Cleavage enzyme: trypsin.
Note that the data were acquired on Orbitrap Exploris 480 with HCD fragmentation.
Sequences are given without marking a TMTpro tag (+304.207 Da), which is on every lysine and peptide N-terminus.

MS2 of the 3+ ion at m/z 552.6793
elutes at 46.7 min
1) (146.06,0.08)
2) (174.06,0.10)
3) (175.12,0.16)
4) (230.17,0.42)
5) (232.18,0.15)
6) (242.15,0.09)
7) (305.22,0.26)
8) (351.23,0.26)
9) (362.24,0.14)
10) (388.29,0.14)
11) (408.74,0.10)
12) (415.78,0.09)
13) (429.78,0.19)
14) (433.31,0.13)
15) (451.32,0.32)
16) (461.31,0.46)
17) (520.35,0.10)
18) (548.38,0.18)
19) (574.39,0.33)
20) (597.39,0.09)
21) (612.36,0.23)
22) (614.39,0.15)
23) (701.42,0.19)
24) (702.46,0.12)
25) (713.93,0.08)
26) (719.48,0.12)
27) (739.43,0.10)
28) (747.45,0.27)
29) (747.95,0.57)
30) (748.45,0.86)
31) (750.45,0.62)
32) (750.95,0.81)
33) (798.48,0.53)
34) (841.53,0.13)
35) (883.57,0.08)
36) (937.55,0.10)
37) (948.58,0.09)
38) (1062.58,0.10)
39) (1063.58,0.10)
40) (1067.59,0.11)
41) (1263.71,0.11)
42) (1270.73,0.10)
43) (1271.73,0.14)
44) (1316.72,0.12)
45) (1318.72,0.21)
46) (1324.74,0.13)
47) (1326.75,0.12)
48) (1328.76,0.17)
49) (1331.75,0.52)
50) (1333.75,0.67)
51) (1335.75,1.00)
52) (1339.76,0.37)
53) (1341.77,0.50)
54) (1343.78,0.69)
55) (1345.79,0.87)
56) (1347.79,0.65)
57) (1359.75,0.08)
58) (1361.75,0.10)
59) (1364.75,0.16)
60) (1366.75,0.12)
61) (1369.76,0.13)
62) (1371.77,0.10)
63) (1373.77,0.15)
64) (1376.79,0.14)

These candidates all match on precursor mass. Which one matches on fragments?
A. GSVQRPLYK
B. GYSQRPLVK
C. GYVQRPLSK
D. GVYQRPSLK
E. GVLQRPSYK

Answer: E

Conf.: 0.99
Peaks accounted for: 451.32 [y1] | 614.39 [y2] | 701.42 [y3] | 798.48 [y4] | 362.24 [b1] | 461.31 [b2] | 574.39 [b3] | 702.46 [b4] | 429.78 [b5^2+] | 937.55 [y5-NH3] | 841.53 [b5-NH3] | 433.31 [a2] | 305.22 [cleaved tag]